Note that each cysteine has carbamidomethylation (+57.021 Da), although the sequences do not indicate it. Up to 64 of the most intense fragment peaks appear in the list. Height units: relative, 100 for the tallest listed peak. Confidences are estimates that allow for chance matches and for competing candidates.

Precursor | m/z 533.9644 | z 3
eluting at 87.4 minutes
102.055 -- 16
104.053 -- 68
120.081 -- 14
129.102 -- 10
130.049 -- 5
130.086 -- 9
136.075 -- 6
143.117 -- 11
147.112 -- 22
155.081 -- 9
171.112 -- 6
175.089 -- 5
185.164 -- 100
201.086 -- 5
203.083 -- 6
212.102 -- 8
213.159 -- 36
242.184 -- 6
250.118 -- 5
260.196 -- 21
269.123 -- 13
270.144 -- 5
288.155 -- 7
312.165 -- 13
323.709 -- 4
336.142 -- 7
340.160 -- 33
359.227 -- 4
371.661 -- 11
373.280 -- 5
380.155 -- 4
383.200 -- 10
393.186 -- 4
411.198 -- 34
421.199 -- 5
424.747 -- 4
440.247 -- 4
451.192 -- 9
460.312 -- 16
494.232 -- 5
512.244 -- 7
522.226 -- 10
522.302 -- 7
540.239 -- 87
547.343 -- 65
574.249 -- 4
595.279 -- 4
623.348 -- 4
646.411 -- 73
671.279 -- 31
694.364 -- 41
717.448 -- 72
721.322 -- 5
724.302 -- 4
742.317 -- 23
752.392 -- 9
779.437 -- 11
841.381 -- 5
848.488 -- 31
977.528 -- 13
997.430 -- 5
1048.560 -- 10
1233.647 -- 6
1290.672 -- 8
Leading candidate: LVPGGGAAEMAVSSILK
Confidence: 0.99
Modified residues: none
Calculated monoisotopic mass: 1598.8702 Da
Precursor mass error: +0.7 ppm
Share of listed intensity explained: 72%
Bond coverage: 13 of 16
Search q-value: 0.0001
Residues whose order the peaks leave open: L1-V2, G5-A7
Matched peaks:
- imm(E), 102.055
- imm(M), 104.053
- y1-H2O, 129.102
- y1-NH3, 130.086
- internal AV-CO, 143.117
- y1, 147.112
- internal PG, 155.081
- internal AV, 171.112
- internal MA-CO, 175.089
- a2, 185.164
- internal AE, 201.086
- internal MA, 203.083
- internal PGG, 212.102
- b2, 213.159
- y2-H2O, 242.184
- y2, 260.196
- internal PGGG, 269.123
- internal SSI-H2O, 270.144
- internal SSI, 288.155
- y6^2, 323.709
- internal PGGGA, 340.160
- y7^2, 359.227
- y3, 373.280
- internal PGGGAA, 411.198
- y8^2, 424.747
- y4, 460.312
- y5, 547.343
- b8, 623.348
- y6, 646.411
- y15^2, 694.364
- y7, 717.448
- b9, 752.392
- y8, 848.488
- y9, 977.528
- y10, 1048.560
- y13, 1233.647
- y14, 1290.672
Probably co-isolated: IM[+15.9949]TDPFVGSLTFVR (3+, m/z 533.61): y4 522.302, b5 574.249, b6 721.322, y7 779.437

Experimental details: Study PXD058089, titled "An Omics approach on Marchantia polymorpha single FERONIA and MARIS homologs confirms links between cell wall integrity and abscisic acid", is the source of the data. The sample was taken from Marchantia polymorpha. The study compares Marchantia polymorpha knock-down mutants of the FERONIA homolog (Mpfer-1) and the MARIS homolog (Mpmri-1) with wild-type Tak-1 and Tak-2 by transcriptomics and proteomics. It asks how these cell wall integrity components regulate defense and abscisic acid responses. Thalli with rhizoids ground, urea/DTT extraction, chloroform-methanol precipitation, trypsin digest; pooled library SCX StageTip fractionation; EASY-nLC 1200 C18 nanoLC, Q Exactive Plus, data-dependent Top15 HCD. Sample conditions: run type: fraction series; material: thallus with rhizoids; pooled conditions: Tak-1, Tak-2, Mpfer-1, Mpmri-1; extract: strong cation exchange fractionation; fraction: SCX fraction 7. The protease used was trypsin. Data were collected with HCD fragmentation on Q Exactive Plus.